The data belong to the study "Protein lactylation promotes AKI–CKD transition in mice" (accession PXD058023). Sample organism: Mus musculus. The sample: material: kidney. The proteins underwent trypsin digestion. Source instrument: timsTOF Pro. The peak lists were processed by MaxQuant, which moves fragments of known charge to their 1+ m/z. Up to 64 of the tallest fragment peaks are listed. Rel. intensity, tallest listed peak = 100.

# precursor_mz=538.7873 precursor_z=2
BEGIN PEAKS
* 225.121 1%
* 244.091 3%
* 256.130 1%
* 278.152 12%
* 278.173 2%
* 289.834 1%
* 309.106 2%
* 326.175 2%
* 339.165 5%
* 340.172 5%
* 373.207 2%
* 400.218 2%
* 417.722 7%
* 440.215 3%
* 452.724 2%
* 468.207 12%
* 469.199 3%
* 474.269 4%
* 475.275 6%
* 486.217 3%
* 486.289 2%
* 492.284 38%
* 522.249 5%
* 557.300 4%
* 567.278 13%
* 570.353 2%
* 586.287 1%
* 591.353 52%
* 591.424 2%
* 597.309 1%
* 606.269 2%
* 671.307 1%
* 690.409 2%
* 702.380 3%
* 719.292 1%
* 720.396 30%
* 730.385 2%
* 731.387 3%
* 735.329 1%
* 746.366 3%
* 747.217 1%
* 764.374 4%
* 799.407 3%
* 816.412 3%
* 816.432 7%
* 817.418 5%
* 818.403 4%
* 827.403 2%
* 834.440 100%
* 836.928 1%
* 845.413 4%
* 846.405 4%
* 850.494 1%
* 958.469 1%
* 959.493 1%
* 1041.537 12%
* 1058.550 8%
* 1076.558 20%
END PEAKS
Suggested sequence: EINEVK[+86.0368]MK (prob. 90%)
Calculated monoisotopic mass: 1075.5583 Da | Error: +1.6 ppm | Explained intensity: 75% | Backbone bonds with an ion: 6 of 7 | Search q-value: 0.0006 | Source protein: Cytoskeleton-associated protein 4 (Ckap4, Q8BMK4) | Location: 244-251 | Species: Mus musculus | Neutral mass: 1075.560 Da | Residues the ladder does not order: M7-K8
Marked peaks: b2-H2O = 225.121, int NE = 244.091, y2 = 278.152, b3-H2O = 339.165, b6 2+ = 400.218, y6 2+ = 417.722, b4-H2O = 468.207, b4-NH3 = 469.199, y7 2+ = 474.269, b4 = 486.217, y3 = 492.284, b5-H2O = 567.278, y4 = 591.353, y5-H2O = 702.380, y5 = 720.396, b6 = 799.407, y6-H2O = 816.432, y6-NH3 = 817.418, y6 = 834.440, p = 1076.558